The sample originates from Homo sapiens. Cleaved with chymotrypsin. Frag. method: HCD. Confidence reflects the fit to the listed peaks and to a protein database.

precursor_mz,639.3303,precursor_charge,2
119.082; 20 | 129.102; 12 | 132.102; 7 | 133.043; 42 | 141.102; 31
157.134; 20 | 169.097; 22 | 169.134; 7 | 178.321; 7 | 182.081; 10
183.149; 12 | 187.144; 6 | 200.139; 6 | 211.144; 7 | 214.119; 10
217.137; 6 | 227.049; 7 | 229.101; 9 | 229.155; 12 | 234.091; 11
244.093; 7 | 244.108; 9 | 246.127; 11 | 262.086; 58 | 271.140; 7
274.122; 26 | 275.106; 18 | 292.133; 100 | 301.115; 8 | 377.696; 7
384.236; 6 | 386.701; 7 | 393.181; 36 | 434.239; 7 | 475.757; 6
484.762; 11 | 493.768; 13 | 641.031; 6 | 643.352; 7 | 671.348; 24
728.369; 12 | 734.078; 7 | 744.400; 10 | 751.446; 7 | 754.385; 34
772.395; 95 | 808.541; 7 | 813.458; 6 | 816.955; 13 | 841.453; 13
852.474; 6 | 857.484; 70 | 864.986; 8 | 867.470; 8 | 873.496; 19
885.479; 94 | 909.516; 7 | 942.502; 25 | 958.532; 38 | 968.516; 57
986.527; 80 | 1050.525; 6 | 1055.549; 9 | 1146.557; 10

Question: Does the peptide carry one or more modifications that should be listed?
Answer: Yes, this peptide has carbamidomethylation on C10.

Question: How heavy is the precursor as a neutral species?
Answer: Subtract 1.00728 from the m/z and multiply the result by 2: 1276.646 Da.

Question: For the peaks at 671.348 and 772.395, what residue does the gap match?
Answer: The match is threonine (T): gap 101.047, residue mass 101.048.

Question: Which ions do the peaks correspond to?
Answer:
132.102	y1
292.133	y2
393.181	y3
1050.525	y9
384.236	b3
671.348	b6
772.395	b7
386.701	b7^2+
885.479	b8
986.527	b9
493.768	b9^2+
1146.557	b10
274.122	y2-H2O
754.385	b7-H2O
377.696	b7-H2O^2+
867.470	b8-H2O
434.239	b8-H2O^2+
968.516	b9-H2O
484.762	b9-H2O^2+
200.139	a2
643.352	a6
744.400	a7
857.484	a8
958.532	a9
234.091	int(TC[Carbamidomethyl]-CO)
262.086	int(TC[Carbamidomethyl])
133.043	immonium C(cam)

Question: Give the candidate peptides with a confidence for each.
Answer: NLRESATITC[Carbamidomethyl]L
Match probability: 99%